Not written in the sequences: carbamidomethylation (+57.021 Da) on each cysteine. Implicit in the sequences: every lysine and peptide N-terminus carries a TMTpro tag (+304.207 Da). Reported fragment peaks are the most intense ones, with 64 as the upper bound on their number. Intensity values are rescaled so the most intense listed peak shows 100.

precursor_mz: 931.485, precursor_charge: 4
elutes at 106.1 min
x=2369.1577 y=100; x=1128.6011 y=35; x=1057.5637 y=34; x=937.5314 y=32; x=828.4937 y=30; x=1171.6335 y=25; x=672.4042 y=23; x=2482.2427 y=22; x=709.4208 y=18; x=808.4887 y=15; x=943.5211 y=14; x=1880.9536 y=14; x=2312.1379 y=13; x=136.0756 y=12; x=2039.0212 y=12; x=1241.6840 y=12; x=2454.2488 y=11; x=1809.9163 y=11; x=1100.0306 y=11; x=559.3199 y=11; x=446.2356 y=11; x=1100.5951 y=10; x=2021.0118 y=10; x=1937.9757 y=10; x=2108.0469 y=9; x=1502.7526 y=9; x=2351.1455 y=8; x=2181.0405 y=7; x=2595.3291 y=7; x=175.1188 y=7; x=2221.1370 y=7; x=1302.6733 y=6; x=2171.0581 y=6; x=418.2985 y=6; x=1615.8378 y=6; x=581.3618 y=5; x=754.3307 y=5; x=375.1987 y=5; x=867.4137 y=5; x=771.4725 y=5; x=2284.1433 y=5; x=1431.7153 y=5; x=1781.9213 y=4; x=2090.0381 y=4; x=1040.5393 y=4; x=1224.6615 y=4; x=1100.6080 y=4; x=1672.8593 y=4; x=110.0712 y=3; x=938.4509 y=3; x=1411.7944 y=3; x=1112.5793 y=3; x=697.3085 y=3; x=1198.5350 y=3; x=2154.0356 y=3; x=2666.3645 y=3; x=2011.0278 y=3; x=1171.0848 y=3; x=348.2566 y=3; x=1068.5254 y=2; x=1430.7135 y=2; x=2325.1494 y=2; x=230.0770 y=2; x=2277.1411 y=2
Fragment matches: 2369.1577 b19, 1128.6011 y11, 1057.5637 y10, 937.5314 b5, 828.4937 y8, 1171.6335 b7, 672.4042 y6, 2482.2427 b20, 709.4208 b3, 808.4887 b4, 943.5211 y9, 1880.9536 b14, 2312.1379 b18, 136.0756 Y immonium, 2039.0212 b16, 1241.6840 y12, 2454.2488 a20, 1809.9163 b13, 1100.0306 b17(2+), 559.3199 y5, 446.2356 y4, 1100.5951 b6, 2021.0118 b16-18, 1937.9757 b15, 1502.7526 b10, 2351.1455 b19-18, 2181.0405 b17-18, 2595.3291 b21, 175.1188 y1, 1302.6733 b8, 418.2985 b1, 1615.8378 b11, 581.3618 b2, 375.1987 y3, 771.4725 y7, 2284.1433 a18, 1431.7153 b9, 1781.9213 a13, 1040.5393 y10-17, 1224.6615 y12-17, 1672.8593 b12, 110.0712 H immonium, 1411.7944 y14, 2666.3645 b22, 2011.0278 a16, 230.0770 int ND
What it could be:
#1 LYQVEYAMEAIGHAGTCLGILANDGVLLAAER 0.99
Formula: C158[13C]7H265N41[15N]2O50S2
Calculated mass: 3721.9132 Da
Share of listed intensity explained: 90%
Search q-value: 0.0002
Protein's organism: Rattus norvegicus
Precursor neutral mass: 3721.911 Da
Order not shown by the fragments: A30-E31

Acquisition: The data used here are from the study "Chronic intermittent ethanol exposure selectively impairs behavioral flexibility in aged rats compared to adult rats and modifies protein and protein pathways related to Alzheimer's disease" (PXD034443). Source species: Rattus norvegicus. Experimental condition: material: hippocampus; time: young adult (8 weeks old at start); tmt mix: ethanol gavage and water gavage rats; fraction: 12. Cleavage enzyme: trypsin. Spectra were acquired on Q Exactive HF.